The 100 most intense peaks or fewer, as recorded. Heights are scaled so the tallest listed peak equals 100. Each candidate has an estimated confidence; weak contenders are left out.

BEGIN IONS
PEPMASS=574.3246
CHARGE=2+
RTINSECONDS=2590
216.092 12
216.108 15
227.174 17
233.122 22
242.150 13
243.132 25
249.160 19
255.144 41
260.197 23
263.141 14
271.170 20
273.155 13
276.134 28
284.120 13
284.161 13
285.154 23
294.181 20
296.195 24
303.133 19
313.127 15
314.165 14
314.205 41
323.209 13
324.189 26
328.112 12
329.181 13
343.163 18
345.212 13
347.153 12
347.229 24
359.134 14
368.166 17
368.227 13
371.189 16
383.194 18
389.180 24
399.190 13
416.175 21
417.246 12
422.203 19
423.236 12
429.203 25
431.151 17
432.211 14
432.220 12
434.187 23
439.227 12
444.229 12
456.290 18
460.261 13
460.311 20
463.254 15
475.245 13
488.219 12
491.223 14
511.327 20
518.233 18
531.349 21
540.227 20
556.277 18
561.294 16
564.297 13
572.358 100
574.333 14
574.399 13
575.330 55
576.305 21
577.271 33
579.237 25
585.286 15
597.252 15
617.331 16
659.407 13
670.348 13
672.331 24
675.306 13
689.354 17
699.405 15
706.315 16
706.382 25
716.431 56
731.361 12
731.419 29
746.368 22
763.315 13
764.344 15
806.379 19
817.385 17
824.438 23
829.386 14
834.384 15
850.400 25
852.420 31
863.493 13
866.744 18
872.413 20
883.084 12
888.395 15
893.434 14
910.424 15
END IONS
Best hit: LGNFGQALSLK, probability 90%
Chemical formula: C52H86N14O15
Bonds covered: 7 of 10
Residues the ladder does not order: L1-N3, L10-K11
Fragment matches: 260.197 y_2 | 285.154 b_3 | 347.229 y_3 | 432.220 b_4 | 460.311 y_4 | 531.349 y_5 | 659.407 y_6 | 699.405 y_7-NH3 | 716.431 y_7 | 863.493 y_8

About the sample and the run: The sample was sourced from Arabidopsis thaliana. Recorded for this sample: extract: IgG bead affinity purification, in-gel tryptic digest. Digestion: trypsin. Acquisition instrument: maXis.